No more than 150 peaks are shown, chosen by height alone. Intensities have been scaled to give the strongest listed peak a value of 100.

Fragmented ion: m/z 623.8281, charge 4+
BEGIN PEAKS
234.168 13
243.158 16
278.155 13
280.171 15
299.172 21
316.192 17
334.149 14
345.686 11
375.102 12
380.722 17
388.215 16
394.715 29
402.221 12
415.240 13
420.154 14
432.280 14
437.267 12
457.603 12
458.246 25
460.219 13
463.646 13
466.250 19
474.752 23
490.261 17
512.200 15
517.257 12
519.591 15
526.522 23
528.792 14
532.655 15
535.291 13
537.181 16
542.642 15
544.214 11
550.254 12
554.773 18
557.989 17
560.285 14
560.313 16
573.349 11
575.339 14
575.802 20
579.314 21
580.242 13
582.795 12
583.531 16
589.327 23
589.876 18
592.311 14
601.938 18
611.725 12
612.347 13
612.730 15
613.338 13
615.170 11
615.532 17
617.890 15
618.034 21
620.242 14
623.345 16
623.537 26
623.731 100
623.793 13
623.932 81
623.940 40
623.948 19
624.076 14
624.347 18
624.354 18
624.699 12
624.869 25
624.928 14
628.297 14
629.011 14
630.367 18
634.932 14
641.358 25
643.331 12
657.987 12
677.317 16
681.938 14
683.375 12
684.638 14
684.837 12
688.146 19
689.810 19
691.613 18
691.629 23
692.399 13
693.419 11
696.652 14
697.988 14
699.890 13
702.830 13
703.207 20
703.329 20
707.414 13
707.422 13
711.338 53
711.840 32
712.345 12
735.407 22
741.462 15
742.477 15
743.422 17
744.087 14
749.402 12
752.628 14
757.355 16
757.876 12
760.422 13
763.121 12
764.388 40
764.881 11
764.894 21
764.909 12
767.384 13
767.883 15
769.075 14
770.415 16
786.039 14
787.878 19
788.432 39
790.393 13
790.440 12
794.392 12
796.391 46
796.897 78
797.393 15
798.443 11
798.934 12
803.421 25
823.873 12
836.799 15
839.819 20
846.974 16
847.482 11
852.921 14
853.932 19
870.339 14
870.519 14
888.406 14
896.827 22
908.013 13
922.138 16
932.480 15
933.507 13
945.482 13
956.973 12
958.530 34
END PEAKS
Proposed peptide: ASKTPVGFIGLGNMGNPM[Oxidation]AKNLMK
Probability: 75%
Other possibilities: ASKTPVGFIGLGNMGNPMAKNLM[Oxidation]K [10%]
Source protein: 3-hydroxyisobutyrate dehydrogenase, mitochondrial (Hibadh, Q99L13); Taxon: Mus musculus
Ions assigned for the leading candidate: y(2) = 278.155, y(8)++ = 474.752, y(10)++ = 560.285, y(13)++ = 711.338, y(14)++ = 767.883, y(15)++ = 796.391, y(16)++ = 852.921, b(4) = 388.215, b(7) = 641.358, b(8) = 788.432, b(8)++ = 394.715, b(10) = 958.530, y(8)-NH3++ = 466.250, y(13)-NH3++ = 702.830, y(15)-NH3++ = 787.878, b(8)-H2O = 770.415, b(13)-NH3++ = 613.338, b(16)-NH3++ = 764.388, y(13)-NH3++ M+1 = 703.329, y(13)++ M+1 = 711.840, y(13)++ M+2 = 712.345, b(16)-NH3++ M+1 = 764.894, y(15)++ M+1 = 796.897, y(15)++ M+2 = 797.393

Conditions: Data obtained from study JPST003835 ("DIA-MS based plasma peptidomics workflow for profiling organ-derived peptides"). The sample is from Mus musculus. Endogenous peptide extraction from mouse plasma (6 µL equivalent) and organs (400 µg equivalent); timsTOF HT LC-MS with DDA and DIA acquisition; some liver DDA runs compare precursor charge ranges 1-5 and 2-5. Conditions of this sample: material: liver; extract: endogenous peptide extract. Enzyme field: none; sample not digested. The spectra were recorded on timsTOF HT.